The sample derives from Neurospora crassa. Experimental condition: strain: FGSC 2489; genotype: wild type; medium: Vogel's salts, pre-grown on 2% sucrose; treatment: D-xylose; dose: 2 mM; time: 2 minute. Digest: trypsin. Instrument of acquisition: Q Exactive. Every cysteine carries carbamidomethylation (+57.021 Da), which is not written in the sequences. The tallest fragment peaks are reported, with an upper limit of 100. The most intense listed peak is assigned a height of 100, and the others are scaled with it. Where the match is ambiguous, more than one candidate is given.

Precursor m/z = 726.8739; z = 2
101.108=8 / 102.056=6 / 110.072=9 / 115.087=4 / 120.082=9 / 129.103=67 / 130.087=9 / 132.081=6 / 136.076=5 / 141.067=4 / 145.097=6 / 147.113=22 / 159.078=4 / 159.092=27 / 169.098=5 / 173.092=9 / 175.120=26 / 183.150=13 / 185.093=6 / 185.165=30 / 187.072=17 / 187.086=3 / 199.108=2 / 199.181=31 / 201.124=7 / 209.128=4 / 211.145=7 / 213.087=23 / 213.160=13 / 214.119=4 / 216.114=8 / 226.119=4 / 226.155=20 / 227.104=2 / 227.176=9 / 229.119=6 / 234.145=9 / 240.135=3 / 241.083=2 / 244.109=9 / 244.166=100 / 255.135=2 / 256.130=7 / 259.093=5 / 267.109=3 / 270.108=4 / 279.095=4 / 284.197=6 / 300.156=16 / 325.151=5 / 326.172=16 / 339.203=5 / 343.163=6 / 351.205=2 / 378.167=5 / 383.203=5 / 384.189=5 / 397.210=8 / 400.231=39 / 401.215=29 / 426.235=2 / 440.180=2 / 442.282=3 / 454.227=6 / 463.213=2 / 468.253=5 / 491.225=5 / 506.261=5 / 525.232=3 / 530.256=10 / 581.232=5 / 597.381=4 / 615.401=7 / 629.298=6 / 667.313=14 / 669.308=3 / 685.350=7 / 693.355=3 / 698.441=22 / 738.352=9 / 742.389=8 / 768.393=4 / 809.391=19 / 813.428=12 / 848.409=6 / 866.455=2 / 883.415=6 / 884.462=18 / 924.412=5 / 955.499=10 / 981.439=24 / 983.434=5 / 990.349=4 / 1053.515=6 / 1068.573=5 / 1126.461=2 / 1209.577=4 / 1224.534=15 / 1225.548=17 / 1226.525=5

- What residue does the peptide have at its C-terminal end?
  Lysine, symbol K.

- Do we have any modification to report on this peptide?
  No, there is none to report.

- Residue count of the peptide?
  Peptide length = 12 residues.

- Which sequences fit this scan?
  KVENVDYVFDPK - confident

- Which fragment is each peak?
  a1 101.108, E immonium 102.056, F immonium 120.082, y1-H2O 129.103, y1-NH3 130.087, Y immonium 136.076, y1 147.113, b2-NH3 211.145, y2-H2O 226.155, y2 244.166, b3-H2O 339.203, b4-NH3 454.227, y4 506.261, b6 685.350, y6 768.393, b7 848.409, y7 883.415, b10 1209.577

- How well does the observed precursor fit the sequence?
  With a calculated m/z of 726.8721, the error comes to +2.5 ppm.

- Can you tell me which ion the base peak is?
  The peak at m/z 244.166 belongs to y2, i.e. the last 2 residues (PK), charge 1+.

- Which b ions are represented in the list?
  b6, b7 and b10.

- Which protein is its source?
  Isoleucine--tRNA ligase, cytoplasmic (NCU03575, Q1K4T0), residues 670 to 681.